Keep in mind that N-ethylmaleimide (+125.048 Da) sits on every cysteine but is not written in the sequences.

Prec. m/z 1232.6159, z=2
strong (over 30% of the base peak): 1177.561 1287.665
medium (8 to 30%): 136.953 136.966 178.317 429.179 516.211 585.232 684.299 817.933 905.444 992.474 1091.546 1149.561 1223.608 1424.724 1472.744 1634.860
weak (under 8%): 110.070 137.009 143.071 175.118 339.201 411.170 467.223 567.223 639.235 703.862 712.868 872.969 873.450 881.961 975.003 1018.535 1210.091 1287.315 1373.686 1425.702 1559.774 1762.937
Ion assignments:
Imm-H 110.070
y1 175.118
internal-QPL 339.201
b3-18 411.170
b3 429.179
y3 467.223
b4 516.211
b5-18 585.232
b6-18 684.299
y13-18^2 703.862
y13^2 712.868
y15^2 817.933
y16-17^2 873.450
y16^2 881.961
y8 905.444
y18^2 975.003
y9 992.474
y19^2 1018.535
y10 1091.546
a10 1149.561
b10 1177.561
parent-18^2 1223.608
y12 1287.665
b12 1373.686
y13 1424.724
b13 1472.744
b14 1559.774
y15 1634.860
Proposed peptide: CSISSVQPLHPVVSPAGNVYER
P(correct): 0.99
Chemical formula: C108H170N30O34S
Error: -1.8 ppm
Matched intensity: 84%
Bonds covered: 11 of 21

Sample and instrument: Species listed for the study: Yarrowia lipolytica and Rhodotorula toruloides. The sample: strain: IFO0880; material: cells; method: label-free data-dependent acquisition, Orbitrap Fusion Lumos. The digest was prepared with trypsin. Fragmentation used: HCD.